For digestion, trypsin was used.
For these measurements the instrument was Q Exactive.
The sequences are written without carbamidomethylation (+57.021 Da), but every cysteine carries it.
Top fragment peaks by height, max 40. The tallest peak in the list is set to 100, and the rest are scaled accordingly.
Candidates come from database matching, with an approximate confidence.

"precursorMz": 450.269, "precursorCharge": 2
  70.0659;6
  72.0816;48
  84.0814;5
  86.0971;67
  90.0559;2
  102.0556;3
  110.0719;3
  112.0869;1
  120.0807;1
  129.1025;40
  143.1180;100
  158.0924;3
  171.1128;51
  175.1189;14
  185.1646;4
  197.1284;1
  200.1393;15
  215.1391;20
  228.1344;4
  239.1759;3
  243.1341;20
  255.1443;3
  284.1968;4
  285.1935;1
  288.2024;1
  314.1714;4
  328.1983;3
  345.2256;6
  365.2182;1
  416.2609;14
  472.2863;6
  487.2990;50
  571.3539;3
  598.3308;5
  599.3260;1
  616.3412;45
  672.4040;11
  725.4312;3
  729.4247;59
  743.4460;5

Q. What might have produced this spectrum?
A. AVLEAAGIR
Reliability: confident

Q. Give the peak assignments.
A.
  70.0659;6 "unassigned"
  72.0816;48 "imm V"
  84.0814;5 "unassigned"
  86.0971;67 "imm L/I"
  90.0559;2 "unassigned"
  102.0556;3 "imm E"
  110.0719;3 "unassigned"
  112.0869;1 "imm R-NH3"
  120.0807;1 "unassigned"
  129.1025;40 "unassigned"
  143.1180;100 "a2"
  158.0924;3 "y1-NH3"
  171.1128;51 "b2"
  175.1189;14 "y1"
  185.1646;4 "unassigned"
  197.1284;1 "unassigned"
  200.1393;15 "unassigned"
  215.1391;20 "internal-LE-CO"
  228.1344;4 "unassigned"
  239.1759;3 "unassigned"
  243.1341;20 "internal-LE"
  255.1443;3 "unassigned"
  284.1968;4 "b3"
  285.1935;1 "unassigned"
  288.2024;1 "y2"
  314.1714;4 "internal-LEA"
  328.1983;3 "y3-NH3"
  345.2256;6 "y3"
  365.2182;1 "y7++"
  416.2609;14 "y4"
  472.2863;6 "unassigned"
  487.2990;50 "y5"
  571.3539;3 "unassigned"
  598.3308;5 "y6-H2O"
  599.3260;1 "unassigned"
  616.3412;45 "y6"
  672.4040;11 "unassigned"
  725.4312;3 "unassigned"
  729.4247;59 "y7"
  743.4460;5 "unassigned"

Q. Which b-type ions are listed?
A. b2 and b3.

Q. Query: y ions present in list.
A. y1, y2, y3, y4, y5, y6 and y7.

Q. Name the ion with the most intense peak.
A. m/z 143.1180 is identified as a2, representing the first 2 residues (AV), charge 1+, minus CO.

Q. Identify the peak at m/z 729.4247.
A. Peak at m/z 729.4247, assigned y7: the last 7 residues (LEAAGIR), charge 1+.